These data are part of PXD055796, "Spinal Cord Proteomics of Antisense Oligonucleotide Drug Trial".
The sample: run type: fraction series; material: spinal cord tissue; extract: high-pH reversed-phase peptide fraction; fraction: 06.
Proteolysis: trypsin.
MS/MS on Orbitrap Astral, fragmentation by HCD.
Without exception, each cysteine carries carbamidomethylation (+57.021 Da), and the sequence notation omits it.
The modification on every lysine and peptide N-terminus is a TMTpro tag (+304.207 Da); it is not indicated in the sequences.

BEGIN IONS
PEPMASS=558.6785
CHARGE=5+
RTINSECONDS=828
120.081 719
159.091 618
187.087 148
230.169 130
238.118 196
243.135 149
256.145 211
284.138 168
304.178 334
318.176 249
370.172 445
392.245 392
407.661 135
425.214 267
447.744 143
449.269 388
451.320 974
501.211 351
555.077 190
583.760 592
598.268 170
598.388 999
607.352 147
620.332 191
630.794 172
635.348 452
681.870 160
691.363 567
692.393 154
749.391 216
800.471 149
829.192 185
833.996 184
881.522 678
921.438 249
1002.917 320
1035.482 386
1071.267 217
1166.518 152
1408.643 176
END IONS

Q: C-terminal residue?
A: Lysine, written K.

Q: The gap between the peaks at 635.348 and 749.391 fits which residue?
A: The residue mass of asparagine (N) is 114.043, which matches the gap of 114.043.

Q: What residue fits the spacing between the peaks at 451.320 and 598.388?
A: A gap of 147.068 fits phenylalanine (F), residue mass 147.068.

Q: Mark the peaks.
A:
mz,ion
451.320,y1 +K
598.388,y2 +F
881.522,y4 +PW
691.363,y9++
392.245,b1 +S
449.269,b2 +G
635.348,b3 +W
749.391,b4 +N
921.438,b6 +GD
1035.482,b7 +N
1166.518,b8 +M
1408.643,b10 +LE
607.352,a3
555.077,prec-H2O^5
243.135,int(LE)
256.145,int(PW-CO)
284.138,int(PW)
370.172,int(PSAN)
501.211,int(PSANM)
598.268,int(PSANMP)
120.081,Imm-F
159.091,Imm-W

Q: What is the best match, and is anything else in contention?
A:
1. SGWNGDNMLEPSANMPWFK, 0.99

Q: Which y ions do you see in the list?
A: y1, y2, y4 and y9.

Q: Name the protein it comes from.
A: Elongation factor 1-alpha 1 (EEF1A1, P68104), residues 194 to 212 (shared; other genes: 1).

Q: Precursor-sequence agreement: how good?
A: The theoretical m/z is 558.6792, which gives an error of -1.3 ppm.